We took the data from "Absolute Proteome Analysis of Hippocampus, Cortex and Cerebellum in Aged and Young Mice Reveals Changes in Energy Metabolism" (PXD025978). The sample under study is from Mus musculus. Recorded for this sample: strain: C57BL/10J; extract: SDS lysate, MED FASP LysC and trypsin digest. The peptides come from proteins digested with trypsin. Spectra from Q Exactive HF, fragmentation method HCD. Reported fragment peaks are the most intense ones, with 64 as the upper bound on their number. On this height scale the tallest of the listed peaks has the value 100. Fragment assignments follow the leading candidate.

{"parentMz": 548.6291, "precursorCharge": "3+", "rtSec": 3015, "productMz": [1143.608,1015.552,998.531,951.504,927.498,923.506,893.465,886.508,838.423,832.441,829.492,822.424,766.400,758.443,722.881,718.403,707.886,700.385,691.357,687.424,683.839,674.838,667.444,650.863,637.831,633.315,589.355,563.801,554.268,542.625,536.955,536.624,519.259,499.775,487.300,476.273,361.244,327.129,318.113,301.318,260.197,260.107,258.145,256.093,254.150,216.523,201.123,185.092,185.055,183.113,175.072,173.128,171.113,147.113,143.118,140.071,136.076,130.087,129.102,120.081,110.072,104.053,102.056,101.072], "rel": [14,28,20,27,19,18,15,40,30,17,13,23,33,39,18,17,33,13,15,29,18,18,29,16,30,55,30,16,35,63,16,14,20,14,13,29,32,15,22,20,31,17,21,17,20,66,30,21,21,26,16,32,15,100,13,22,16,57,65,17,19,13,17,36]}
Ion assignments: 147.113 [y1]; 260.197 [y2]; 361.244 [y3]; 476.273 [y4]; 589.355 [y5]; 718.403 [y6]; 832.441 [y7]; 650.863 [y11(2+)]; 707.886 [y12(2+)]; 129.102 [y1-H2O]; 130.087 [y1-NH3]; 700.385 [y6-H2O]; 327.129 [b3-NH3]; 554.268 [b5-NH3]; 519.259 [b9-H2O(2+)]; 633.315 [b11-H2O(2+)]; 683.839 [b12-H2O(2+)]; 101.072 [a1]; 542.625 [prec-H2O(3+)]; 102.056 [imm. E]
Call: QTNARLQNELDTLK (0.99)
Elemental formula: C68H118N22O25
Error: +1.0 ppm
Intensity explained: 42%
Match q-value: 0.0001
Protein: CAP-Gly domain-containing linker protein 1 (Clip1, Q922J3)
Protein's organism: Mus musculus
Precursor neutral mass: 1642.865 Da
Residues whose order the peaks leave open: Q1-T2, A4-Q7